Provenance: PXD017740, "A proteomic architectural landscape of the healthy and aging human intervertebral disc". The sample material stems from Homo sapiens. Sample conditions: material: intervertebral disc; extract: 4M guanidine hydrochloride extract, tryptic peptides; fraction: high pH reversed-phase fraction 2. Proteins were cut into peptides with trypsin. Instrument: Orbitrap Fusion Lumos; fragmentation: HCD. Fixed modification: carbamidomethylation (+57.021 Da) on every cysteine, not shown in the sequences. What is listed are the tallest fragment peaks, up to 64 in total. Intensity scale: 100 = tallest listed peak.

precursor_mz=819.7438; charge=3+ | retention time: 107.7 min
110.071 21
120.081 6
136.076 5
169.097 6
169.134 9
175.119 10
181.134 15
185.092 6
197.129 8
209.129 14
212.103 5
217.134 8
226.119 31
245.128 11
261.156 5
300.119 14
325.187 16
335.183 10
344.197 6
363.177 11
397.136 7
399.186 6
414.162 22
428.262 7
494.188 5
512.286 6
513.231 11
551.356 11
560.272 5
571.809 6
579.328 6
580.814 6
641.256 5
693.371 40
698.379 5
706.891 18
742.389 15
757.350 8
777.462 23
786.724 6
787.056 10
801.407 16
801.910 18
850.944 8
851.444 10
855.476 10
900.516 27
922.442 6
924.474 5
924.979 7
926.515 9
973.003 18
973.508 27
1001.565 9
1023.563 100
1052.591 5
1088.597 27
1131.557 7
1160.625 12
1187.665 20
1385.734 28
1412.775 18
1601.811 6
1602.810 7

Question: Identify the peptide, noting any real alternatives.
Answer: {"VPSDNPFVSEPGAHPAIYAYGIR": "99%"}

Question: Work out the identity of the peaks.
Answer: [(1023.56, "y9"), (693.37, "y13^2"), (226.12, "int. PGA"), (1385.73, "y13"), (973.51, "y18^2 iso1"), (414.16, "int. PSDN"), (110.07, "immonium H"), (973.00, "y18^2"), (801.91, "y15^2 iso1"), (801.41, "y15^2"), (742.39, "y6"), (300.12, "int. PSD"), (1160.63, "y10"), (245.13, "int. PF"), (513.23, "b5"), (363.18, "int. PGAH"), (787.06, "y22^3 iso1"), (851.44, "y16^2 iso1"), (175.12, "y1"), (855.48, "y7"), (926.52, "y8"), (169.13, "a2"), (850.94, "y16^2"), (217.13, "int. PF-CO"), (197.13, "b2"), (757.35, "b7"), (924.98, "y17^2 iso1"), (1602.81, "y15 iso1"), (169.10, "int. PA"), (399.19, "b4"), (1601.81, "y15"), (344.20, "int. PFV"), (185.09, "int. PS"), (579.33, "y5"), (120.08, "immonium F"), (786.72, "y22^3"), (512.29, "y9^2"), (580.81, "y10^2"), (924.47, "y17^2"), (560.27, "int. PFVSE"), (136.08, "immonium Y"), (212.10, "int. NP")]